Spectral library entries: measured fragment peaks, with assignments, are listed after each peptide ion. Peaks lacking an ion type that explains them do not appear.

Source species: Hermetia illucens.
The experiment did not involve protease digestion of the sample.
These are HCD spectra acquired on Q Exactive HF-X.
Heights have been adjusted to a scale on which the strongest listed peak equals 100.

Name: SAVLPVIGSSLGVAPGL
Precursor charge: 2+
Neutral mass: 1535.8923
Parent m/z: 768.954
[131.082 4] a2
[159.076 8] b2
[171.113 12] y2-H2O
[189.123 4] y2
[240.134 3] b3-H2O
[258.145 26] b3
[268.165 9] y3-H2O
[284.196 5] int AVL
[286.176 100] y3
[310.212 10] int VLP
[353.216 4] b4-H2O
[357.213 17] y4
[367.232 3] int PVIG
[371.230 7] b4
[381.249 4] int AVLP
[454.266 4] int PVIGS
[468.279 3] b5
[567.351 5] b6
[680.432 4] b7
Estimated confidence: almost certain

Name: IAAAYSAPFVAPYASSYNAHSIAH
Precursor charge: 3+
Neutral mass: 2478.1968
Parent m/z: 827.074
[185.129 50] b2
[214.118 21] y4++
[217.133 32] int PF-CO
[227.116 11] y2
[233.128 11] int PY-CO
[245.129 62] int PF
[256.165 54] b3
[261.124 11] int PY
[299.208 13] a4
[306.145 9] int AAY
[316.165 11] int APF
[327.203 17] b4
[332.162 13] int APY
[344.197 66] int PFV
[377.182 14] int AAAY
[415.235 44] int APFV
[427.230 8] y4
[564.290 15] y5
[635.327 9] y6
[648.329 9] b7
[709.327 26] y13++
[744.846 15] y14++
[749.370 7] y7
[912.432 10] y8
[916.437 13] y17++
[999.463 10] y9
[1086.496 23] y10
[1157.534 16] y11
[1399.626 8] y13-H2O
[1417.650 100] y13
[1488.686 32] y14
Estimated confidence: almost certain

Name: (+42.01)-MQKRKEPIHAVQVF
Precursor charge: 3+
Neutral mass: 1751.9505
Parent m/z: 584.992
[146.063 8] a1
[166.086 100] y1
[174.058 6] b1
[265.154 19] y2
[595.826 39] b9++
[631.346 88] b10++
[680.880 92] b11++
[736.402 12] b12-NH3++
[744.908 71] b12++
[794.440 11] b13++
[1053.580 10] b8
Estimated confidence: almost certain

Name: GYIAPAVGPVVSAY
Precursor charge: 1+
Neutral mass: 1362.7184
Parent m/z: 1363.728
[136.076 13] imm. Y
[221.092 20] b2
[240.135 29] int APA
[253.118 17] y2
[254.150 59] int VGP
[268.166 64] int PAV
[282.180 13] int IAP
[296.197 37] int PVV
[325.187 44] int PAVG
[334.176 77] b3
[339.203 23] int APAV
[353.219 100] int IAPA
[383.229 15] int PVVS
[405.212 43] b4
[422.240 18] int PAVGP
[439.217 22] y4
[454.267 16] int PVVSA
[502.267 13] b5
[521.309 75] int PAVGPV
[573.302 31] b6
[635.341 45] y6
[644.377 19] a7
[672.372 39] b7
[692.362 34] y7
[729.394 19] b8
[791.431 16] y8
[959.521 57] y10
Estimated confidence: almost certain

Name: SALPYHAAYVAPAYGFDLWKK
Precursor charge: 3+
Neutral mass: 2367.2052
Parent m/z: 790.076
[240.135 33] int APA
[268.167 35] int VAP
[275.209 14] y2
[332.160 13] int PAY
[339.204 29] int VAPA
[406.213 14] b8++
[540.259 22] int PYHAA
[574.373 14] y4
[612.824 64] y10++
[651.280 27] int PAYGFD
[703.322 38] int PYHAAY
[740.373 28] b7
[811.409 53] b8
[893.487 65] y7
[946.478 18] a9
[974.475 93] b9
[1056.551 83] y8
[1073.549 72] b10
[1127.587 40] y9
[1144.579 60] b11
[1224.642 100] y10
Estimated confidence: almost certain